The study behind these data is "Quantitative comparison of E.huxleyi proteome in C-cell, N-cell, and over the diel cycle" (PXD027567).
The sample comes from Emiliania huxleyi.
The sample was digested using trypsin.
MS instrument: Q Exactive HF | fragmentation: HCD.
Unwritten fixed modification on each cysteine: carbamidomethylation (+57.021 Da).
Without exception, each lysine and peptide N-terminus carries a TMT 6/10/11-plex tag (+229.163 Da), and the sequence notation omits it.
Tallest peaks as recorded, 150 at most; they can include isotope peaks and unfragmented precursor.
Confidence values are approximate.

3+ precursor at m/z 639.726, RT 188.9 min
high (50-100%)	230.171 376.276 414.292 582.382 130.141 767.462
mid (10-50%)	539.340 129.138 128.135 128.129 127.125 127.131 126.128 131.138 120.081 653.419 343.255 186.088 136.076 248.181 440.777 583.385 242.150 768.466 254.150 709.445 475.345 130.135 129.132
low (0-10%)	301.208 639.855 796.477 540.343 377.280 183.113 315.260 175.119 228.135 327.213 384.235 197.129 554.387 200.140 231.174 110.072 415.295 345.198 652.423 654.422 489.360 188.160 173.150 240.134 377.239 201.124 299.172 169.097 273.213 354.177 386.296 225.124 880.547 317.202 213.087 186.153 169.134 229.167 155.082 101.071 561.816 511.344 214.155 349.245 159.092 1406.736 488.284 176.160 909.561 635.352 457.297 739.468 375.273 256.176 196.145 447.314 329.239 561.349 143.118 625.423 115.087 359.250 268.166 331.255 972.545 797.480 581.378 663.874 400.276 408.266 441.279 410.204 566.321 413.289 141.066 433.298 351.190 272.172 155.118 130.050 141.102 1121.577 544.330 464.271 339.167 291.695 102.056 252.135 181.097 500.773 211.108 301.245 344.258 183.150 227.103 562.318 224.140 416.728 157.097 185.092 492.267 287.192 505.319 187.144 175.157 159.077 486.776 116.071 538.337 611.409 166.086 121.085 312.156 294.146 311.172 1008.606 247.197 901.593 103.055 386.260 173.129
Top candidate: LAPAANLQLSGLYK
Conf.: 0.99
Modifications: only the fixed ones | Chemical formula: C83[13C]8H151N19[15N]2O23 | Bond coverage: 13 of 13 | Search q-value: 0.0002 | Observed mass: 1916.156 Da
Peak annotations: [(230.171, "whole tag"), (376.276, "y1"), (414.292, "b2"), (582.382, "b4"), (130.141, "reporter"), (767.462, "b6"), (539.340, "y2"), (129.138, "reporter"), (128.135, "reporter"), (128.129, "reporter"), (127.125, "reporter"), (127.131, "reporter"), (126.128, "reporter"), (131.138, "reporter"), (653.419, "b5"), (343.255, "b1"), (186.088, "internal AN"), (136.076, "imm Y"), (583.385, "b4 isotope"), (242.150, "internal LQ"), (768.466, "b6 isotope"), (709.445, "y4"), (130.135, "reporter"), (129.132, "reporter"), (796.477, "y5"), (540.343, "y2 isotope"), (377.280, "y1 isotope"), (183.113, "internal LS-H2O"), (315.260, "a1"), (228.135, "internal NL"), (554.387, "a4"), (200.140, "internal NL-CO"), (231.174, "whole tag isotope"), (415.295, "b2 isotope"), (652.423, "y3"), (654.422, "b5 isotope"), (240.134, "internal APA"), (201.124, "internal LS"), (299.172, "internal ANL"), (169.097, "internal AP"), (354.177, "internal PAAN"), (386.296, "a2"), (880.547, "b7"), (101.071, "imm Q"), (511.344, "b3"), (214.155, "internal LQ-CO"), (909.561, "y6"), (739.468, "a6"), (625.423, "a5"), (359.250, "y1-NH3"), (797.480, "y5 isotope"), (141.102, "internal AP-CO"), (344.258, "b1 isotope"), (311.172, "internal APAA"), (1008.606, "b8"), (173.129, "internal LS-CO")]